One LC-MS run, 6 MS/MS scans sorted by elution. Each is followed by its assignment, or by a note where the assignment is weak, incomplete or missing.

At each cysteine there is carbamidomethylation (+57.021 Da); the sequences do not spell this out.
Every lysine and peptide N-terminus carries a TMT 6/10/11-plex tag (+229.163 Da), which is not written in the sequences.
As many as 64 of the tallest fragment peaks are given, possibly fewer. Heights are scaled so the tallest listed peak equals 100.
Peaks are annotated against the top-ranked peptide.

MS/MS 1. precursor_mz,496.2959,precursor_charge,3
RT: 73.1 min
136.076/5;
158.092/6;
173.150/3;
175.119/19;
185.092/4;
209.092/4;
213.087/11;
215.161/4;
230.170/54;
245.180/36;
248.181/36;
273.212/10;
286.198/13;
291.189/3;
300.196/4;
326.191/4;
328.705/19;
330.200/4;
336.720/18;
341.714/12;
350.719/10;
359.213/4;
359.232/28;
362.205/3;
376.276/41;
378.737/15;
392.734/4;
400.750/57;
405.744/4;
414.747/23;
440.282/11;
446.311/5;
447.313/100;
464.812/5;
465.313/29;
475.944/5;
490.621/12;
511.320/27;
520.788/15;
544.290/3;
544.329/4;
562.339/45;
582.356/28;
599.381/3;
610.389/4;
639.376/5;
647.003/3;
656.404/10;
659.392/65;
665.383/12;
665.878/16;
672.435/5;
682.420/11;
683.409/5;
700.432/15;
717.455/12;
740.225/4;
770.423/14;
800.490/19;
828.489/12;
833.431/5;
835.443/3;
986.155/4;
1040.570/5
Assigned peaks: y1 +K 376.276; y2 +A 447.313; y3 +D 562.339; y4 +P 659.392; y4++ 330.200; b4 599.381; b4++ 300.196; b5 +T 700.432; b5++ 350.719; b6 +Q 828.489; b6++ 414.747; b8 +PD 1040.570; b8++ 520.788; y3-H2O 544.329; y5-NH3 770.423; b2-NH3 440.282; b3-NH3 511.320; b4-NH3 582.356; b4-H2O++ 291.189; b5-H2O 682.420; b5-NH3 683.409; b5-H2O++ 341.714; b6-H2O++ 405.744; a5 672.435; a6 800.490; precursor-NH3+++ 490.621; int. PD-CO 185.092; int. PD 213.087; cleaved tag 230.170
Putative IDs:
  RAAATQPDAK (very high)
Cleavages seen: 6 of 9

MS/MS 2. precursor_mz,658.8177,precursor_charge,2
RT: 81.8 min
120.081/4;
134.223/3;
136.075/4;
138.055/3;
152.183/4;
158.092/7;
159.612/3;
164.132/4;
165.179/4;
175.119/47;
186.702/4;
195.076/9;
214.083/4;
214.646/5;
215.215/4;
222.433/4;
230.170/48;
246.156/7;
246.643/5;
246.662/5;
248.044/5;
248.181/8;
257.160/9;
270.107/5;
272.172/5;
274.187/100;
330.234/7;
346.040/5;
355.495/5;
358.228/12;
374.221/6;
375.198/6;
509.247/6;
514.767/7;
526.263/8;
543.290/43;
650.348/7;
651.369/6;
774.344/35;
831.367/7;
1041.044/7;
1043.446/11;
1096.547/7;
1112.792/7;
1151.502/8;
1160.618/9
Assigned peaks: y1 +R 175.119; y2 +V 274.187; y5 +GPD 543.290; b1 +Q 358.228; b5 774.344; b6 +G 831.367; b8 +PD 1043.446; y1-NH3 158.092; y2-NH3 257.160; y5-NH3 526.263; a1 330.234; int. DGP 270.107; cleaved tag 230.170
Putative IDs:
  QEGDDGPDVR (very high)
Cleavages seen: 5 of 9

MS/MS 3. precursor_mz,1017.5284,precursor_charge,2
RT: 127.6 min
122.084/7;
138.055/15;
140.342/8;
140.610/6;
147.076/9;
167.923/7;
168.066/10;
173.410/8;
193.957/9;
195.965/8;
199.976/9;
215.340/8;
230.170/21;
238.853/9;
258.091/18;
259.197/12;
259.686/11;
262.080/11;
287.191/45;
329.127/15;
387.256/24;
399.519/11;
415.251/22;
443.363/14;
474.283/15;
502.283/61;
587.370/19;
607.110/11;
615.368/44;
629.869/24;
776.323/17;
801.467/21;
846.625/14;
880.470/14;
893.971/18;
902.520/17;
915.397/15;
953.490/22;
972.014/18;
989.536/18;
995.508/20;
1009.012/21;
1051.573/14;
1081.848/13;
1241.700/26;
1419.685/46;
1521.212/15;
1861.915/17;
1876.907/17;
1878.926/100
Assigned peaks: y1 +Q 147.076; y7 776.323; y13 1419.685; b1 +G 287.191; b2 +Q 415.251; b3 +S 502.283; b4 +I 615.368; b6 +SV 801.467; b7 +T 902.520; b8 +S 989.536; b10++ +IR 629.869; b15++ 893.971; y8-NH3 915.397; b10-NH3 1241.700; a1 259.197; a2 387.256; a3 474.283; a4 587.370; precursor-NH3++ 1009.012; int. PC 258.091; int. PCA 329.127; cleaved tag 230.170
Putative IDs:
  GQSISVTSIRPCAAETQ (very high)
Cleavages seen: 10 of 16

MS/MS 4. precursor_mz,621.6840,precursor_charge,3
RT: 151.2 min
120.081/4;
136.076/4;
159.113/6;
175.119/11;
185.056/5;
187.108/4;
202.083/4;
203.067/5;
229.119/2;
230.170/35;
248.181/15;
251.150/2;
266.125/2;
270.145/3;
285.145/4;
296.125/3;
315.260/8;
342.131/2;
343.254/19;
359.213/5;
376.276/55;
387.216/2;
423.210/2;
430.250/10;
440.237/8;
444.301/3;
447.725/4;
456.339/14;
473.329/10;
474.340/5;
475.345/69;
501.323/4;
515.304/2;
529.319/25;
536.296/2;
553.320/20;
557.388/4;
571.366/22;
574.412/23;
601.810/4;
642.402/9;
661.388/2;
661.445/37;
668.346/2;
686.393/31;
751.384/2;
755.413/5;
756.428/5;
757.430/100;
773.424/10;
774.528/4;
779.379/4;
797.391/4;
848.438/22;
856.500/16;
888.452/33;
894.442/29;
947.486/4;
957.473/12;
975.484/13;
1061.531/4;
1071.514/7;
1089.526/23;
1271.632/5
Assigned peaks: y1 +K 376.276; y2 +V 475.345; y3 +V 574.412; y4 +S 661.445; y5 +L 774.528; b1 +I 343.254; b2 +I 456.339; b3 +D 571.366; b4 +D 686.393; b5 +S 773.424; b6 +D 888.452; b7 +S 975.484; b8 +N 1089.526; y3-NH3 557.388; b5-H2O 755.413; b7-H2O 957.473; b8-H2O 1071.514; b10-H2O 1271.632; a1 315.260; a7 947.486; a8 1061.531; int. SV-CO 159.113; int. DS-H2O 185.056; int. SV 187.108; int. SN 202.083; int. DS 203.067; int. ID 229.119; cleaved tag 230.170
Putative IDs:
  IIDDSDSNLSVVK (low)
  ILDDSDSNLSVVK (very low)
These differ only by I and L, which have the same mass.

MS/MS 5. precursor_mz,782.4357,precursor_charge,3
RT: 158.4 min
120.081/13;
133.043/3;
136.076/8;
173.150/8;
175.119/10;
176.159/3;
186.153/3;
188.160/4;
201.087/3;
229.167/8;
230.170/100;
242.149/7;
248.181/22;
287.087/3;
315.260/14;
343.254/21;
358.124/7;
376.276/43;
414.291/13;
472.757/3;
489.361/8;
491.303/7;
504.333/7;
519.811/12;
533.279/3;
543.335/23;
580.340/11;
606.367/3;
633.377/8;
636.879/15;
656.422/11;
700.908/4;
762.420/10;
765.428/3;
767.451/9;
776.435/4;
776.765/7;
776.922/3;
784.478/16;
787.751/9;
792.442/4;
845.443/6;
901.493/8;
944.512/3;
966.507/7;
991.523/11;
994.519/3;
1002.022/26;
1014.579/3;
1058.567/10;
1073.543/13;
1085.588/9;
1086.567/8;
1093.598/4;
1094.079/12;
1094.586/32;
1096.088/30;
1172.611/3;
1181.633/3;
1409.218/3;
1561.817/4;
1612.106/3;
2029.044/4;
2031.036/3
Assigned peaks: y1 +K 376.276; y2 +Q 504.333; y3 +E 633.377; y4 +E 762.420; y9++ 636.879; y11 +CE 1561.817; y12++ +Q 845.443; y14++ +EL 966.507; y15++ +A 1002.022; b1 +L 343.254; b2 +A 414.291; b3 +E 543.335; b4 +L 656.422; b5 +Q 784.478; b6 +C 944.512; b7 +E 1073.543; b8 +V 1172.611; b12++ 792.442; y5-NH3 901.493; y6-NH3 1014.579; b5-NH3 767.451; a1 315.260; precursor-H2O+++ 776.435; precursor-NH3+++ 776.765; int. AE 201.087; int. LQ 242.149; immonium C(cam) 133.043; cleaved tag 230.170
Putative IDs:
  LAELQCEVAALREEQK (very high)
Cleavages seen: 12 of 15

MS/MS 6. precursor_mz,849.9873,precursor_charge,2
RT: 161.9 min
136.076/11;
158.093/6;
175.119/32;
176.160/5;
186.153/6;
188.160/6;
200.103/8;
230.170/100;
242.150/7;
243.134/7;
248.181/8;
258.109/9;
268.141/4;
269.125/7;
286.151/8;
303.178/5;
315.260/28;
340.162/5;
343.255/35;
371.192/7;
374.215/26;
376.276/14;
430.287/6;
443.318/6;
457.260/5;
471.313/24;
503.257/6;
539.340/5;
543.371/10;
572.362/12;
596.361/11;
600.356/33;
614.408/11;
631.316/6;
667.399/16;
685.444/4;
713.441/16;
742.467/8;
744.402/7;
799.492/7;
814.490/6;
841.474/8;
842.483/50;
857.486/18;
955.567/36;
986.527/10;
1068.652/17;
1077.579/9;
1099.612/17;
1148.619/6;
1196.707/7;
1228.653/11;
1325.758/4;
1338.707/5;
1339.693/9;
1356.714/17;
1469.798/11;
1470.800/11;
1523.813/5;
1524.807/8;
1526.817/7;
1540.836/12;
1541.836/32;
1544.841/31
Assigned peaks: y1 +R 175.119; y2 +Q 303.178; y3 +A 374.215; y4 +E 503.257; y5 +Q 631.316; y6 +L 744.402; y7 +L 857.486; y8 +E 986.527; y9 +L 1099.612; y10 +E 1228.653; y11 +Q 1356.714; b1 +L 343.255; b2 +Q 471.313; b3 +E 600.356; b4 +L 713.441; b5 +E 842.483; b6 +L 955.567; b7 +L 1068.652; b8 +Q 1196.707; b9 +E 1325.758; y1-NH3 158.093; y2-NH3 286.151; y11-H2O 1338.707; y11-NH3 1339.693; a1 315.260; a2 443.318; a3 572.362; a4 685.444; a5 814.490; precursor-NH3++ 841.474; int. AQ 200.103; int. LQ 242.150; int. EL 243.134; int. QE 258.109; int. QEL 371.192; cleaved tag 230.170
Putative IDs:
  LQELELLQEAQR (high)
Cleavages seen: 11 of 11

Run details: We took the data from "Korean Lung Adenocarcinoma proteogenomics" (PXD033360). The biological material was derived from Homo sapiens. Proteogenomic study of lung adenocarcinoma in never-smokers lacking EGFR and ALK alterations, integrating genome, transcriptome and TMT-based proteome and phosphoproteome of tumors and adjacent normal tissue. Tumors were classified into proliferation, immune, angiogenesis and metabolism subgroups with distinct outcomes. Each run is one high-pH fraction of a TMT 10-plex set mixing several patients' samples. The sample: material: lung tissue; clinical group: never-smoker lung adenocarcinoma without EGFR or ALK alteration; extract: tryptic peptides, high-pH reversed-phase fraction, global proteome; fraction: 12. The enzyme used for digestion was trypsin. Setup: Q Exactive, HCD.